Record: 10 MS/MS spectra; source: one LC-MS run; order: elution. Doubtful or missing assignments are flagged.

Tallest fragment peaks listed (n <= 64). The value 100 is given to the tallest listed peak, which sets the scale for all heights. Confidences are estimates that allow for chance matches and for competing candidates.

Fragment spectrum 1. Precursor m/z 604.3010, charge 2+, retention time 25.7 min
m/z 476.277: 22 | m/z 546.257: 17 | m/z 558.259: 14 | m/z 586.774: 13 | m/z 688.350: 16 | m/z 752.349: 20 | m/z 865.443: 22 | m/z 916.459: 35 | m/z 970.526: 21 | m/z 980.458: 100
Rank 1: VQDIM[Oxidation]ETVEK
P(correct): 0.90
Mass error: +6.0 ppm | Cleavages seen: 4 of 9 | Precursor neutral mass: 1206.587 Da
Explained peaks:
m/z 476.277: 22 <y4> | m/z 546.257: 17 <y9-NH3^2> | m/z 558.259: 14 <?> | m/z 586.774: 13 <?> | m/z 688.350: 16 <y6-CH4SO> | m/z 752.349: 20 <y6> | m/z 865.443: 22 <y7> | m/z 916.459: 35 <y8-CH4SO> | m/z 970.526: 21 <?> | m/z 980.458: 100 <y8>

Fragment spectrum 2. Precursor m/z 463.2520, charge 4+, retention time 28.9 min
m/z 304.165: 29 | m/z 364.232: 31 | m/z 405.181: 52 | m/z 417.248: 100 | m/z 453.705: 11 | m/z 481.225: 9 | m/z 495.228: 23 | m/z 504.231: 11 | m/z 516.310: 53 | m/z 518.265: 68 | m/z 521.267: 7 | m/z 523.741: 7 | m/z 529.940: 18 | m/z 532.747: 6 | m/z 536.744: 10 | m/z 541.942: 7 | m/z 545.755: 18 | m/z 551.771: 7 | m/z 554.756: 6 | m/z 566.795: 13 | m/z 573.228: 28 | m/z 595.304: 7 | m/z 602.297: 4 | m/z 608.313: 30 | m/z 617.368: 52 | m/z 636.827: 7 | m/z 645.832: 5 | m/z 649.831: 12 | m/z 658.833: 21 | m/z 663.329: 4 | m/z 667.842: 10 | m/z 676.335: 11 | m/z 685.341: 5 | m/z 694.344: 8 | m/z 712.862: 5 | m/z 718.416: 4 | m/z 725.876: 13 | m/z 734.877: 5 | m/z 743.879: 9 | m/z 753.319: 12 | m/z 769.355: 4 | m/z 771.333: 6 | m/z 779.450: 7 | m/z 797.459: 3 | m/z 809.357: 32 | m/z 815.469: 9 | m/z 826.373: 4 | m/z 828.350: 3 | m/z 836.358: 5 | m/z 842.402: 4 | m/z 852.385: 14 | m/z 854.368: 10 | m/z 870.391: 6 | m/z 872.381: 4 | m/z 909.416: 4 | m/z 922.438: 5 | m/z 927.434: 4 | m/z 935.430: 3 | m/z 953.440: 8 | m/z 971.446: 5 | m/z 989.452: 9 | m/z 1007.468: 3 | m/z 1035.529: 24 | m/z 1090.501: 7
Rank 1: IIHVGERDDPTTVIER
P(correct): 0.99
Mass error: +5.1 ppm | Cleavages seen: 9 of 15 | Precursor neutral mass: 1848.979 Da
Explained peaks:
m/z 304.165: 29 <y2> | m/z 364.232: 31 <b3> | m/z 405.181: 52 <?> | m/z 417.248: 100 <y3> | m/z 453.705: 11 <?> | m/z 481.225: 9 <?> | m/z 495.228: 23 <?> | m/z 504.231: 11 <?> | m/z 516.310: 53 <y4> | m/z 518.265: 68 <b9^2> | m/z 521.267: 7 <?> | m/z 523.741: 7 <?> | m/z 529.940: 18 <?> | m/z 532.747: 6 <?> | m/z 536.744: 10 <?> | m/z 541.942: 7 <y14^3> | m/z 545.755: 18 <?> | m/z 551.771: 7 <?> | m/z 554.756: 6 <?> | m/z 566.795: 13 <b10^2> | m/z 573.228: 28 <?> | m/z 595.304: 7 <?> | m/z 602.297: 4 <?> | m/z 608.313: 30 <b11-H2O^2> | m/z 617.368: 52 <y5> | m/z 636.827: 7 <?> | m/z 645.832: 5 <?> | m/z 649.831: 12 <?> | m/z 658.833: 21 <b12-H2O^2> | m/z 663.329: 4 <?> | m/z 667.842: 10 <b12^2> | m/z 676.335: 11 <?> | m/z 685.341: 5 <y12-H2O^2> | m/z 694.344: 8 <y12^2> | m/z 712.862: 5 <?> | m/z 718.416: 4 <y6> | m/z 725.876: 13 <?> | m/z 734.877: 5 <y13-H2O^2> | m/z 743.879: 9 <y13^2> | m/z 753.319: 12 <?> | m/z 769.355: 4 <?> | m/z 771.333: 6 <?> | m/z 779.450: 7 <?> | m/z 797.459: 3 <y7-H2O> | m/z 809.357: 32 <?> | m/z 815.469: 9 <y7> | m/z 826.373: 4 <?> | m/z 828.350: 3 <?> | m/z 836.358: 5 <?> | m/z 842.402: 4 <?> | m/z 852.385: 14 <?> | m/z 854.368: 10 <?> | m/z 870.391: 6 <?> | m/z 872.381: 4 <?> | m/z 909.416: 4 <?> | m/z 922.438: 5 <?> | m/z 927.434: 4 <?> | m/z 935.430: 3 <?> | m/z 953.440: 8 <?> | m/z 971.446: 5 <?> | m/z 989.452: 9 <?> | m/z 1007.468: 3 <?> | m/z 1035.529: 24 <b9> | m/z 1090.501: 7 <?>

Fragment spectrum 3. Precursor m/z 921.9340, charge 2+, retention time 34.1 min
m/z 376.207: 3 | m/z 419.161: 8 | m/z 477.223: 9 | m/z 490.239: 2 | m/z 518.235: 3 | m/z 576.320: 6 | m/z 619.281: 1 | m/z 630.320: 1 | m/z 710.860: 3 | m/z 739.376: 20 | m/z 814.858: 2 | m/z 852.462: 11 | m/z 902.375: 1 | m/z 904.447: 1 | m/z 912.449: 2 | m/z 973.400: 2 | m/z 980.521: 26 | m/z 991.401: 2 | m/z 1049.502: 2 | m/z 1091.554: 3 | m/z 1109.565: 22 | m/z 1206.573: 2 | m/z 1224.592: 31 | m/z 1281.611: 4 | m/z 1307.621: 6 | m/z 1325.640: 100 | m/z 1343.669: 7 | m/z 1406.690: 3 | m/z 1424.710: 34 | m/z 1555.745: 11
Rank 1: SAEMVTDEGAIYVTSNR
P(correct): 0.99
Mass error: +3.7 ppm | Cleavages seen: 8 of 16 | Precursor neutral mass: 1841.853 Da
Explained peaks:
m/z 376.207: 3 <?> | m/z 419.161: 8 <b4> | m/z 477.223: 9 <?> | m/z 490.239: 2 <?> | m/z 518.235: 3 <b5> | m/z 576.320: 6 <?> | m/z 619.281: 1 <b6> | m/z 630.320: 1 <?> | m/z 710.860: 3 <?> | m/z 739.376: 20 <y6> | m/z 814.858: 2 <?> | m/z 852.462: 11 <y7> | m/z 902.375: 1 <?> | m/z 904.447: 1 <?> | m/z 912.449: 2 <?> | m/z 973.400: 2 <b10-H2O> | m/z 980.521: 26 <y9> | m/z 991.401: 2 <b10> | m/z 1049.502: 2 <?> | m/z 1091.554: 3 <y10-H2O> | m/z 1109.565: 22 <y10> | m/z 1206.573: 2 <y11-H2O> | m/z 1224.592: 31 <y11> | m/z 1281.611: 4 <?> | m/z 1307.621: 6 <y12-H2O> | m/z 1325.640: 100 <y12> | m/z 1343.669: 7 <?> | m/z 1406.690: 3 <y13-H2O> | m/z 1424.710: 34 <y13> | m/z 1555.745: 11 <y14>

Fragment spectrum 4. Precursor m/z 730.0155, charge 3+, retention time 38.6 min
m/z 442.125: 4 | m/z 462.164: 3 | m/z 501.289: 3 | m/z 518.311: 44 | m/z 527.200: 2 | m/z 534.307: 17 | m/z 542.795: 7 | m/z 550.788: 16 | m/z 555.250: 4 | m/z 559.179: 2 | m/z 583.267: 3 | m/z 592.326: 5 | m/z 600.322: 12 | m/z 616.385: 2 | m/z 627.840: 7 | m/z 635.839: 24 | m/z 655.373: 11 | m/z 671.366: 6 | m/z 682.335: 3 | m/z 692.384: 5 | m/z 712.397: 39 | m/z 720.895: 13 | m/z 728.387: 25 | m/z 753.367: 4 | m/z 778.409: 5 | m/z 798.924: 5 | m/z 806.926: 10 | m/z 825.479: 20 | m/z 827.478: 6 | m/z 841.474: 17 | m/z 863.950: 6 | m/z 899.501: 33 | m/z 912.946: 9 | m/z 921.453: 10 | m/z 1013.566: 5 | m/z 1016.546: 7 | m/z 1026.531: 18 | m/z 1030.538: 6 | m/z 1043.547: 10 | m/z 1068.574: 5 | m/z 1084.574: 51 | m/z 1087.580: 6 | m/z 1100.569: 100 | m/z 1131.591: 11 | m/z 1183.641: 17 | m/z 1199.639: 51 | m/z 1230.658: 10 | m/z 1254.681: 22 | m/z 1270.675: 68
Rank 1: DEREAMEAGVGNIAIDGSEPK
P(correct): 0.60
Not ruled out: something unlisted (0.40)
Precursor neutral mass: 2187.025 Da
Explained peaks:
m/z 442.125: 4 <?> | m/z 462.164: 3 <?> | m/z 501.289: 3 <?> | m/z 518.311: 44 <?> | m/z 527.200: 2 <?> | m/z 534.307: 17 <?> | m/z 542.795: 7 <?> | m/z 550.788: 16 <y11^2> | m/z 555.250: 4 <?> | m/z 559.179: 2 <?> | m/z 583.267: 3 <?> | m/z 592.326: 5 <?> | m/z 600.322: 12 <y12^2> | m/z 616.385: 2 <?> | m/z 627.840: 7 <?> | m/z 635.839: 24 <?> | m/z 655.373: 11 <?> | m/z 671.366: 6 <?> | m/z 682.335: 3 <?> | m/z 692.384: 5 <?> | m/z 712.397: 39 <?> | m/z 720.895: 13 <?> | m/z 728.387: 25 <?> | m/z 753.367: 4 <?> | m/z 778.409: 5 <?> | m/z 798.924: 5 <?> | m/z 806.926: 10 <?> | m/z 825.479: 20 <?> | m/z 827.478: 6 <?> | m/z 841.474: 17 <?> | m/z 863.950: 6 <?> | m/z 899.501: 33 <?> | m/z 912.946: 9 <?> | m/z 921.453: 10 <?> | m/z 1013.566: 5 <?> | m/z 1016.546: 7 <?> | m/z 1026.531: 18 <?> | m/z 1030.538: 6 <?> | m/z 1043.547: 10 <y10> | m/z 1068.574: 5 <?> | m/z 1084.574: 51 <?> | m/z 1087.580: 6 <?> | m/z 1100.569: 100 <y11> | m/z 1131.591: 11 <?> | m/z 1183.641: 17 <?> | m/z 1199.639: 51 <y12> | m/z 1230.658: 10 <?> | m/z 1254.681: 22 <?> | m/z 1270.675: 68 <?>

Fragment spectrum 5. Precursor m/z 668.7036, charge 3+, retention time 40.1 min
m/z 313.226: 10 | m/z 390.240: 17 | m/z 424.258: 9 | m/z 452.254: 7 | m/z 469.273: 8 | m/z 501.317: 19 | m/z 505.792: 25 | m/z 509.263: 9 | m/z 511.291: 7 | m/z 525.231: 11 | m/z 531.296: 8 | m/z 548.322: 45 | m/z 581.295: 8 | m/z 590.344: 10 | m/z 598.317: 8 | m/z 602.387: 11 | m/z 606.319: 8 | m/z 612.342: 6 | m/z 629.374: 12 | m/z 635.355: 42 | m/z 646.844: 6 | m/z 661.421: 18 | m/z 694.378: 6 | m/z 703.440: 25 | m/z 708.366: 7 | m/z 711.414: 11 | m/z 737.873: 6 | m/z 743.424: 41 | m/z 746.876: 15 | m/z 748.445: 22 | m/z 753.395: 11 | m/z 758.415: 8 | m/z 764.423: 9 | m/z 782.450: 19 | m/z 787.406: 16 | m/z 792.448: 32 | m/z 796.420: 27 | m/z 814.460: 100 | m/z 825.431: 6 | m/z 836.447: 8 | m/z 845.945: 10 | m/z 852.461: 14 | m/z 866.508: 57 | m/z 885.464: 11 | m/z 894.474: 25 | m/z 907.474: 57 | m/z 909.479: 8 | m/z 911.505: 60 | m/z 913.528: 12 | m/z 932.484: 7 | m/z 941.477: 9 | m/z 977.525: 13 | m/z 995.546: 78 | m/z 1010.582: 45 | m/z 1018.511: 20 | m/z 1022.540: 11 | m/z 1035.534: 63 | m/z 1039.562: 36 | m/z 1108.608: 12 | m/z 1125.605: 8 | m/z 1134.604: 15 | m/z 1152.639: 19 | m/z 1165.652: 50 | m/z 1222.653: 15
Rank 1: AGINIELAPDPVANQLNVR
P(correct): 0.99
Mass error: +4.5 ppm | Cleavages seen: 11 of 18 | Precursor neutral mass: 2003.089 Da
Explained peaks:
m/z 313.226: 10 <?> | m/z 390.240: 17 <?> | m/z 424.258: 9 <?> | m/z 452.254: 7 <b5-NH3> | m/z 469.273: 8 <b5> | m/z 501.317: 19 <y4> | m/z 505.792: 25 <y9^2> | m/z 509.263: 9 <?> | m/z 511.291: 7 <?> | m/z 525.231: 11 <?> | m/z 531.296: 8 <?> | m/z 548.322: 45 <?> | m/z 581.295: 8 <b6-NH3> | m/z 590.344: 10 <?> | m/z 598.317: 8 <b6> | m/z 602.387: 11 <?> | m/z 606.319: 8 <?> | m/z 612.342: 6 <y5-NH3> | m/z 629.374: 12 <y5> | m/z 635.355: 42 <?> | m/z 646.844: 6 <?> | m/z 661.421: 18 <?> | m/z 694.378: 6 <b7-NH3> | m/z 703.440: 25 <?> | m/z 708.366: 7 <?> | m/z 711.414: 11 <b7> | m/z 737.873: 6 <?> | m/z 743.424: 41 <y6> | m/z 746.876: 15 <?> | m/z 748.445: 22 <?> | m/z 753.395: 11 <?> | m/z 758.415: 8 <?> | m/z 764.423: 9 <b8-H2O> | m/z 782.450: 19 <b8> | m/z 787.406: 16 <?> | m/z 792.448: 32 <?> | m/z 796.420: 27 <?> | m/z 814.460: 100 <y7> | m/z 825.431: 6 <?> | m/z 836.447: 8 <?> | m/z 845.945: 10 <?> | m/z 852.461: 14 <?> | m/z 866.508: 57 <?> | m/z 885.464: 11 <?> | m/z 894.474: 25 <?> | m/z 907.474: 57 <?> | m/z 909.479: 8 <?> | m/z 911.505: 60 <?> | m/z 913.528: 12 <y8> | m/z 932.484: 7 <?> | m/z 941.477: 9 <?> | m/z 977.525: 13 <?> | m/z 995.546: 78 <?> | m/z 1010.582: 45 <y9> | m/z 1018.511: 20 <?> | m/z 1022.540: 11 <?> | m/z 1035.534: 63 <?> | m/z 1039.562: 36 <?> | m/z 1108.608: 12 <?> | m/z 1125.605: 8 <y10> | m/z 1134.604: 15 <?> | m/z 1152.639: 19 <?> | m/z 1165.652: 50 <?> | m/z 1222.653: 15 <y11>
Probable co-eluting peptide: AIIQYLPYVTR [z=2] - y5 635.36, y7 911.51, y8 1039.56, y9 1152.64

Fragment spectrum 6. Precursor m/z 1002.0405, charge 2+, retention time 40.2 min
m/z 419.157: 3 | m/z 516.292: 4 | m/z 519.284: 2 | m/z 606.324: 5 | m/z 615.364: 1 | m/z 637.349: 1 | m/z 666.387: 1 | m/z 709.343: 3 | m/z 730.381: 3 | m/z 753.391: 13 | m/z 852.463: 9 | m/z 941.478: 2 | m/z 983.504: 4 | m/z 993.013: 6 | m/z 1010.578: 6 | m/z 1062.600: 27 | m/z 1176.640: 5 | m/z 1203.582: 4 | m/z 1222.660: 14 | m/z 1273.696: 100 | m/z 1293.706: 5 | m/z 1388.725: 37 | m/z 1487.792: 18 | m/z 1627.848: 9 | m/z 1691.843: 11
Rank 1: VVIGM[Oxidation]VDPNPIVFSSGISR
P(correct): 0.99
Mass error: +5.3 ppm | Cleavages seen: 10 of 18 | Precursor neutral mass: 2002.066 Da
Explained peaks:
m/z 419.157: 3 <?> | m/z 516.292: 4 <b5> | m/z 519.284: 2 <y5> | m/z 606.324: 5 <y6> | m/z 615.364: 1 <b6> | m/z 637.349: 1 <y12^2> | m/z 666.387: 1 <b7-CH4SO> | m/z 709.343: 3 <?> | m/z 730.381: 3 <b7> | m/z 753.391: 13 <y7> | m/z 852.463: 9 <y8> | m/z 941.478: 2 <b9> | m/z 983.504: 4 <?> | m/z 993.013: 6 <?> | m/z 1010.578: 6 <?> | m/z 1062.600: 27 <y10> | m/z 1176.640: 5 <y11> | m/z 1203.582: 4 <?> | m/z 1222.660: 14 <?> | m/z 1273.696: 100 <y12> | m/z 1293.706: 5 <?> | m/z 1388.725: 37 <y13> | m/z 1487.792: 18 <y14> | m/z 1627.848: 9 <y16-CH4SO> | m/z 1691.843: 11 <y16>

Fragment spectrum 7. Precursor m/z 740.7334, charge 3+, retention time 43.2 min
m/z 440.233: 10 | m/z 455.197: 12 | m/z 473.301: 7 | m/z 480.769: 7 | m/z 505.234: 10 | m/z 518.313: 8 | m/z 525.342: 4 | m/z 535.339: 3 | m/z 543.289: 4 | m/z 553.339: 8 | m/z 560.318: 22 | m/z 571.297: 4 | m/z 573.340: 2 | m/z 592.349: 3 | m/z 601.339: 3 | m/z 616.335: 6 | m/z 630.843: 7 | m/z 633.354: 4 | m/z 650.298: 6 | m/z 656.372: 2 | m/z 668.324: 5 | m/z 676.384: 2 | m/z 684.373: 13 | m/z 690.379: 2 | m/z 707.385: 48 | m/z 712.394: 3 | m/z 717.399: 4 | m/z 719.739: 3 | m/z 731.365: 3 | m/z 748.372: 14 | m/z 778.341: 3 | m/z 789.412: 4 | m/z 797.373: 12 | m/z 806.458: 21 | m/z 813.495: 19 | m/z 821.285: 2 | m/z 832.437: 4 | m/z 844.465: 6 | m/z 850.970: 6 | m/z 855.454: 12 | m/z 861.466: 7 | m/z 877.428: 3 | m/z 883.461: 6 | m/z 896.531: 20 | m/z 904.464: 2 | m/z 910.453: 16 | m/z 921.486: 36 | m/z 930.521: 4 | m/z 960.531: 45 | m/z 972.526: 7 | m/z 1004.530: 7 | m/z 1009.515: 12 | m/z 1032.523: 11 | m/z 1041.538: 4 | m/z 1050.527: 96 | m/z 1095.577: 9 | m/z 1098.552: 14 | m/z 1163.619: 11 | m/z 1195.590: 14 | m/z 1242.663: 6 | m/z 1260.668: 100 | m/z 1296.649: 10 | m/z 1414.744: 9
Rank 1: VLDKPFLM[Oxidation]PIEDVFSIQGR
P(correct): 0.99
Mass error: +5.6 ppm | Cleavages seen: 10 of 18 | Precursor neutral mass: 2219.178 Da
Explained peaks:
m/z 440.233: 10 <?> | m/z 455.197: 12 <?> | m/z 473.301: 7 <?> | m/z 480.769: 7 <b8^2> | m/z 505.234: 10 <?> | m/z 518.313: 8 <?> | m/z 525.342: 4 <a5> | m/z 535.339: 3 <?> | m/z 543.289: 4 <y5-NH3> | m/z 553.339: 8 <b5> | m/z 560.318: 22 <y5> | m/z 571.297: 4 <?> | m/z 573.340: 2 <?> | m/z 592.349: 3 <?> | m/z 601.339: 3 <?> | m/z 616.335: 6 <?> | m/z 630.843: 7 <y11^2> | m/z 633.354: 4 <?> | m/z 650.298: 6 <?> | m/z 656.372: 2 <?> | m/z 668.324: 5 <?> | m/z 676.384: 2 <?> | m/z 684.373: 13 <?> | m/z 690.379: 2 <?> | m/z 707.385: 48 <y6> | m/z 712.394: 3 <?> | m/z 717.399: 4 <?> | m/z 719.739: 3 <?> | m/z 731.365: 3 <?> | m/z 748.372: 14 <?> | m/z 778.341: 3 <?> | m/z 789.412: 4 <?> | m/z 797.373: 12 <?> | m/z 806.458: 21 <y7> | m/z 813.495: 19 <b7> | m/z 821.285: 2 <?> | m/z 832.437: 4 <?> | m/z 844.465: 6 <?> | m/z 850.970: 6 <?> | m/z 855.454: 12 <?> | m/z 861.466: 7 <?> | m/z 877.428: 3 <?> | m/z 883.461: 6 <?> | m/z 896.531: 20 <b8-CH4SO> | m/z 904.464: 2 <y8-NH3> | m/z 910.453: 16 <?> | m/z 921.486: 36 <y8> | m/z 930.521: 4 <?> | m/z 960.531: 45 <b8> | m/z 972.526: 7 <y17-CH4SO^2> | m/z 1004.530: 7 <y17^2> | m/z 1009.515: 12 <?> | m/z 1032.523: 11 <y9-H2O> | m/z 1041.538: 4 <?> | m/z 1050.527: 96 <y9> | m/z 1095.577: 9 <?> | m/z 1098.552: 14 <?> | m/z 1163.619: 11 <y10> | m/z 1195.590: 14 <?> | m/z 1242.663: 6 <y11-H2O> | m/z 1260.668: 100 <y11> | m/z 1296.649: 10 <?> | m/z 1414.744: 9 <b12>

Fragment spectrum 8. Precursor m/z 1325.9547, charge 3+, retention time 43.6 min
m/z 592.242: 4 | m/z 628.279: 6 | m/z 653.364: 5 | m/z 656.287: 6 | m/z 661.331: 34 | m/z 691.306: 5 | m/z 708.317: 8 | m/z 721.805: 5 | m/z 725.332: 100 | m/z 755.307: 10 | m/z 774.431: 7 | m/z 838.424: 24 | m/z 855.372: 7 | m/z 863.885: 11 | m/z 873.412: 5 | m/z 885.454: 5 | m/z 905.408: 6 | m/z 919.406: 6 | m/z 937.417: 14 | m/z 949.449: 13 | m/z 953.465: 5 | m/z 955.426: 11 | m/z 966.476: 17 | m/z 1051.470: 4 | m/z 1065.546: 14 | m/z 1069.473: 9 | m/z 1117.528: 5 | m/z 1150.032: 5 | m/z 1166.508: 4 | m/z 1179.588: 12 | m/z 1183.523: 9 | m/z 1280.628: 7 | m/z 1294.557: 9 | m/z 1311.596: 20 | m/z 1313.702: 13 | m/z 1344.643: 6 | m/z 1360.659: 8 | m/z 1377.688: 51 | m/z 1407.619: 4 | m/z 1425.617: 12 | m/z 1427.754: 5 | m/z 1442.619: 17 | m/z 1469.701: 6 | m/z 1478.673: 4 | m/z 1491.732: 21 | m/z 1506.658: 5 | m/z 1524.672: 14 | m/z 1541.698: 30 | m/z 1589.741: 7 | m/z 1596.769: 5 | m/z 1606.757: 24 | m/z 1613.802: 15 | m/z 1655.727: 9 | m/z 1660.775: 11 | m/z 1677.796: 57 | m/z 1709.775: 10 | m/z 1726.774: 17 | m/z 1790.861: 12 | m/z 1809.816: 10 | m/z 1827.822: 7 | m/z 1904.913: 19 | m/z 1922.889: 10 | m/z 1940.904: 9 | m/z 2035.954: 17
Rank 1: M[Oxidation]GGTTQYTVNNQMVNATLMNIADNPTNVQLPGM[Oxidation]YNK
P(correct): 0.99
Mass error: +3.8 ppm | Cleavages seen: 24 of 35 | Precursor neutral mass: 3974.842 Da
Explained peaks:
m/z 592.242: 4 <b6> | m/z 628.279: 6 <y5> | m/z 653.364: 5 <int(PTNVQL)> | m/z 656.287: 6 <?> | m/z 661.331: 34 <y6-CH4SO> | m/z 691.306: 5 <b7-CH4SO> | m/z 708.317: 8 <y6-NH3> | m/z 721.805: 5 <?> | m/z 725.332: 100 <y6> | m/z 755.307: 10 <b7> | m/z 774.431: 7 <?> | m/z 838.424: 24 <y7> | m/z 855.372: 7 <?> | m/z 863.885: 11 <?> | m/z 873.412: 5 <?> | m/z 885.454: 5 <?> | m/z 905.408: 6 <?> | m/z 919.406: 6 <?> | m/z 937.417: 14 <b9-H2O> | m/z 949.449: 13 <y8-NH3> | m/z 953.465: 5 <?> | m/z 955.426: 11 <b9> | m/z 966.476: 17 <y8> | m/z 1051.470: 4 <b10-H2O> | m/z 1065.546: 14 <y9> | m/z 1069.473: 9 <b10> | m/z 1117.528: 5 <?> | m/z 1150.032: 5 <?> | m/z 1166.508: 4 <?> | m/z 1179.588: 12 <y10> | m/z 1183.523: 9 <b11> | m/z 1280.628: 7 <y11> | m/z 1294.557: 9 <b12-NH3> | m/z 1311.596: 20 <?> | m/z 1313.702: 13 <?> | m/z 1344.643: 6 <?> | m/z 1360.659: 8 <y12-NH3> | m/z 1377.688: 51 <y12> | m/z 1407.619: 4 <?> | m/z 1425.617: 12 <?> | m/z 1427.754: 5 <?> | m/z 1442.619: 17 <b13> | m/z 1469.701: 6 <?> | m/z 1478.673: 4 <?> | m/z 1491.732: 21 <y13> | m/z 1506.658: 5 <?> | m/z 1524.672: 14 <b14-NH3> | m/z 1541.698: 30 <b14> | m/z 1589.741: 7 <y14-NH3> | m/z 1596.769: 5 <?> | m/z 1606.757: 24 <y14> | m/z 1613.802: 15 <y15-CH4SO> | m/z 1655.727: 9 <b15> | m/z 1660.775: 11 <y15-NH3> | m/z 1677.796: 57 <y15> | m/z 1709.775: 10 <?> | m/z 1726.774: 17 <b16> | m/z 1790.861: 12 <y16> | m/z 1809.816: 10 <b17-H2O> | m/z 1827.822: 7 <b17> | m/z 1904.913: 19 <y17> | m/z 1922.889: 10 <b18-H2O> | m/z 1940.904: 9 <b18> | m/z 2035.954: 17 <y18>

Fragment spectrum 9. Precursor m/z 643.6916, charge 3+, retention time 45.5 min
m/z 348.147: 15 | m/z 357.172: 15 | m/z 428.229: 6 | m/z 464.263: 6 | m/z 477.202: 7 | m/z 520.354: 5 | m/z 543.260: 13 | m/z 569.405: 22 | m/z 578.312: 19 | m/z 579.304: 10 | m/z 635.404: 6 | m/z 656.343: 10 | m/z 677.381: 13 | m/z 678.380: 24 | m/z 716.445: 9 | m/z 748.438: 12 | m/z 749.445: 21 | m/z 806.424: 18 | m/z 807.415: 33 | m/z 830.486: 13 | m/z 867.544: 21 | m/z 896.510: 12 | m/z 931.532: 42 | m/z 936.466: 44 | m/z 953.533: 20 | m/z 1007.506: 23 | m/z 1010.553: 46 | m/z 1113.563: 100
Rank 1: DIQWLQTITNM[Oxidation]PILVK
P(correct): 0.90
Mass error: +4.6 ppm | Cleavages seen: 6 of 15 | Precursor neutral mass: 1928.053 Da
Explained peaks:
m/z 348.147: 15 <?> | m/z 357.172: 15 <?> | m/z 428.229: 6 <int(IQW)> | m/z 464.263: 6 <?> | m/z 477.202: 7 <?> | m/z 520.354: 5 <?> | m/z 543.260: 13 <b4> | m/z 569.405: 22 <y5> | m/z 578.312: 19 <?> | m/z 579.304: 10 <?> | m/z 635.404: 6 <?> | m/z 656.343: 10 <b5> | m/z 677.381: 13 <?> | m/z 678.380: 24 <?> | m/z 716.445: 9 <y6> | m/z 748.438: 12 <?> | m/z 749.445: 21 <?> | m/z 806.424: 18 <?> | m/z 807.415: 33 <?> | m/z 830.486: 13 <y7> | m/z 867.544: 21 <?> | m/z 896.510: 12 <?> | m/z 931.532: 42 <y8> | m/z 936.466: 44 <?> | m/z 953.533: 20 <?> | m/z 1007.506: 23 <?> | m/z 1010.553: 46 <?> | m/z 1113.563: 100 <?>

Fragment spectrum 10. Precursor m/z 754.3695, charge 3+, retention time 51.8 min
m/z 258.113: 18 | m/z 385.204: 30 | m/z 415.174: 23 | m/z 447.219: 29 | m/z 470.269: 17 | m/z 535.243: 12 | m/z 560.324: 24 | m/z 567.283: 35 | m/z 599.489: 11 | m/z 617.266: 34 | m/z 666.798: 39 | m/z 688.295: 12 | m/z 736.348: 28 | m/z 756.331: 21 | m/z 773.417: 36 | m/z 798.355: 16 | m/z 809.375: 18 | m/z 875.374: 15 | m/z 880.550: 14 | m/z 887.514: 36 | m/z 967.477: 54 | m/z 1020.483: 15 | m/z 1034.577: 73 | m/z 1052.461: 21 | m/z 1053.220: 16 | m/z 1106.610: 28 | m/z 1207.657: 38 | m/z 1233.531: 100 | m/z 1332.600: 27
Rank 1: TEDLGGNSTTQEVVDAVIANLD
P(correct): 0.60
Not ruled out: something unlisted (0.40)
Precursor neutral mass: 2260.087 Da
Explained peaks:
m/z 258.113: 18 <?> | m/z 385.204: 30 <?> | m/z 415.174: 23 <y4-NH3> | m/z 447.219: 29 <?> | m/z 470.269: 17 <?> | m/z 535.243: 12 <?> | m/z 560.324: 24 <?> | m/z 567.283: 35 <?> | m/z 599.489: 11 <?> | m/z 617.266: 34 <?> | m/z 666.798: 39 <?> | m/z 688.295: 12 <?> | m/z 736.348: 28 <?> | m/z 756.331: 21 <b8-H2O> | m/z 773.417: 36 <?> | m/z 798.355: 16 <?> | m/z 809.375: 18 <?> | m/z 875.374: 15 <b9> | m/z 880.550: 14 <?> | m/z 887.514: 36 <?> | m/z 967.477: 54 <?> | m/z 1020.483: 15 <?> | m/z 1034.577: 73 <?> | m/z 1052.461: 21 <?> | m/z 1053.220: 16 <?> | m/z 1106.610: 28 <?> | m/z 1207.657: 38 <?> | m/z 1233.531: 100 <b12> | m/z 1332.600: 27 <b13>

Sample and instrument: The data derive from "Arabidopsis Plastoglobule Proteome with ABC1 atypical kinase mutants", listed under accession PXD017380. The biological material was derived from Arabidopsis thaliana. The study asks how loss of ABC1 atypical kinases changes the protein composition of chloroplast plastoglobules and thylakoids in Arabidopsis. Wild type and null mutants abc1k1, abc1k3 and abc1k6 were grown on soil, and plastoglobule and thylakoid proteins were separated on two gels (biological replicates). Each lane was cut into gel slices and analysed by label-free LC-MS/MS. Cleaved with trypsin. Analysis was carried out on Q Exactive.